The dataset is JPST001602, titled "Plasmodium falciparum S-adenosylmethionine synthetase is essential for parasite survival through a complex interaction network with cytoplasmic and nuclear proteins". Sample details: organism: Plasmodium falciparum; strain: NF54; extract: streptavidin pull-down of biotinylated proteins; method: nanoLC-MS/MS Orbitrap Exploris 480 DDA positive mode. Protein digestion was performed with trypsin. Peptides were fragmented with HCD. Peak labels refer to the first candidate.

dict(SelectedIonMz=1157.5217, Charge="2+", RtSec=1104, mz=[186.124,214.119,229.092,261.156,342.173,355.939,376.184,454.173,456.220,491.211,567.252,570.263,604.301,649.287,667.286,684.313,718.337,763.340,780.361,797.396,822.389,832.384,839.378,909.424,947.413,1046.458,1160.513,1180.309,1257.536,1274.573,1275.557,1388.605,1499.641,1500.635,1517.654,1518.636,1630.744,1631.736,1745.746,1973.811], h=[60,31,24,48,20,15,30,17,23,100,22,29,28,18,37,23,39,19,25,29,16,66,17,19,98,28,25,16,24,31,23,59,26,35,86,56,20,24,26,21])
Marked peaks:
ion	m/z
a2	186.12
b2	214.12
int NN	229.09
y2	261.16
b3	342.17
y3	376.18
b4	456.22
y4	491.21
b5	570.26
y5	604.30
b6-NH3	667.29
b6	684.31
y6	718.34
b7-NH3	780.36
b7	797.40
y7	832.38
y8	947.41
y9	1046.46
y10	1160.51
y11-NH3	1257.54
y11	1274.57
y12	1388.61
y13-H2O	1499.64
y13-NH3	1500.64
y13	1517.65
y14	1630.74
y14 M+1	1631.74
Match: NVQNNNIENNNVDNNIDDNK, probability 99%
Mods: none
Formula: C90H144N32O40
Error: +3.1 ppm
Backbone bonds with an ion: 17 of 19
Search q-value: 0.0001
Measured neutral mass: 2313.029 Da